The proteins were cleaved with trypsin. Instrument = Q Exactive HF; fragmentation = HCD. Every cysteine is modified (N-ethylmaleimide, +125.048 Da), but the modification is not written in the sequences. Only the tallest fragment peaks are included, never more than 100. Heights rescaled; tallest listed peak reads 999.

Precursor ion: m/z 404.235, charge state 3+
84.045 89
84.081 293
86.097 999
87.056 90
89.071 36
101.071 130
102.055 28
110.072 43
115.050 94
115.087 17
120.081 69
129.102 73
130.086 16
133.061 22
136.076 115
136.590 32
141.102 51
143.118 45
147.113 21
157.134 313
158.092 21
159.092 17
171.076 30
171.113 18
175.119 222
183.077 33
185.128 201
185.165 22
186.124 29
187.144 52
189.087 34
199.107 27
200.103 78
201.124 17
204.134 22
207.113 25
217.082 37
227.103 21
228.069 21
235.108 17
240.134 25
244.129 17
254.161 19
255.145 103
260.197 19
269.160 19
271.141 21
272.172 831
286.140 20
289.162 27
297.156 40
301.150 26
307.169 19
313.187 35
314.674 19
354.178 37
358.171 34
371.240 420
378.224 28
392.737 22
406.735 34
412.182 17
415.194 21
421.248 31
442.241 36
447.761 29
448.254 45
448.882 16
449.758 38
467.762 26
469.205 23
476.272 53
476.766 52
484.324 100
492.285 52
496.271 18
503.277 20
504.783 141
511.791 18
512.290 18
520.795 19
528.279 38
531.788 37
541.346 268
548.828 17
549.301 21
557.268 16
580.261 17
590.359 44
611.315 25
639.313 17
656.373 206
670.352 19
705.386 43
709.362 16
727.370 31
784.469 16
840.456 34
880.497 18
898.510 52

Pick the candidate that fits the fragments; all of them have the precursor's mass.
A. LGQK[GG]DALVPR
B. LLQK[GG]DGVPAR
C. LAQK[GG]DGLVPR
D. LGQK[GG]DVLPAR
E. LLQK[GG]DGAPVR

Select C (LAQK[GG]DGLVPR). For the b and y ions, the match counts are 11 for A, 2 for B, 16 for C, 4 for D and 5 for E.

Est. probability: 0.99
Fragment ions:
- Imm-L/I, 86.097
- y2, 272.172
- y3, 371.240
- a2, 157.134
- y5, 541.346
- y1, 175.119
- y6, 656.373
- b2, 185.128
- y8-H2O^2, 504.783
- Imm-Q, 101.071
- y2-NH3, 255.145
- y4, 484.324
- Imm-Q-NH3, 84.045
- int. AQ, 200.103
- y7, 898.510
- int. GL-CO, 143.118
- y7^2, 449.758
- int. K[GG]DGL, 528.279
- int. AQK[GG], 442.241
- b3, 313.187
- b7, 840.456
- int. K[GG]D, 358.171
- y2^2, 136.590
- b6, 727.370
- y3^2, 186.124
- int. K[GG]DG, 415.194
- y9^2, 549.301
- y1-NH3, 158.092
- int. DGL, 286.140
- b5, 670.352
- b4-H2O^2, 269.160
- y2-H2O, 254.161
- y7-H2O, 880.497
- int. GL, 171.113
- int. AQK[GG]D, 557.268
- b6-H2O, 709.362